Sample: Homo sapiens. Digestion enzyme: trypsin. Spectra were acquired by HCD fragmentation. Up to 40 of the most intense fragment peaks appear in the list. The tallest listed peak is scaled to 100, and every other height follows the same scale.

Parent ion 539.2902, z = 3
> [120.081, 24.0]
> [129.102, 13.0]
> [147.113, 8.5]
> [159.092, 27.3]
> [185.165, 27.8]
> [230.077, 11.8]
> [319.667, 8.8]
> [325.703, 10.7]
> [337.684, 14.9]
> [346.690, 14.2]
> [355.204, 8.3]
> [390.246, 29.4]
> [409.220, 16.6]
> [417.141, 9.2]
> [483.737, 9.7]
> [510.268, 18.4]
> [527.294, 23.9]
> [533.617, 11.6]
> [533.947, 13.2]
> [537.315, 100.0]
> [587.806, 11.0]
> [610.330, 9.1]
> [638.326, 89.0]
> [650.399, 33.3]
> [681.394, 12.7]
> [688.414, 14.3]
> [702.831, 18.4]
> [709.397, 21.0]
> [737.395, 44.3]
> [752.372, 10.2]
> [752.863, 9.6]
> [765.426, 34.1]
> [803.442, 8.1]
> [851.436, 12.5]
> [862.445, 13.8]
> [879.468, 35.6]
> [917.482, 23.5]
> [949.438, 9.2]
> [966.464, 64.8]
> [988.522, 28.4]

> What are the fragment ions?
y4+ = 537.315, b5+ = 638.326, b8+ = 966.464, b6+ = 737.395, y7+ = 879.468, y6+ = 765.426, y5+ = 650.399, y3+ = 390.246, imm(F) = 120.081, int. LREQ = 527.294, a6+ = 709.397, b4+ = 510.268, y7-NH3+ = 862.445, parent-NH3+++ isotope = 533.947, y1-H2O+ = 129.102, b7+ = 851.436, int. ND = 230.077, parent-NH3+++ = 533.617, y5++ = 325.703, b8++ = 483.737, b8-NH3+ = 949.438, a5+ = 610.330, b5++ = 319.667, y1+ = 147.113

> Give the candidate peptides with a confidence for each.
[-17.0265]-QLREQVNDLFSRK
Estimated probability: 99%

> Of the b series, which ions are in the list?
b4, b5, b6, b7 and b8.

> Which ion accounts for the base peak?
m/z 537.315 corresponds to y4+, i.e. the last 4 residues (FSRK), charge 1+.

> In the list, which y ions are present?
y1, y3, y4, y5, y6 and y7.

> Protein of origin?
General transcription factor II-I repeat domain-containing protein 2A (GTF2IRD2, Q86UP8), residues 331 to 343; the same sequence is also encoded elsewhere (other genes: 2).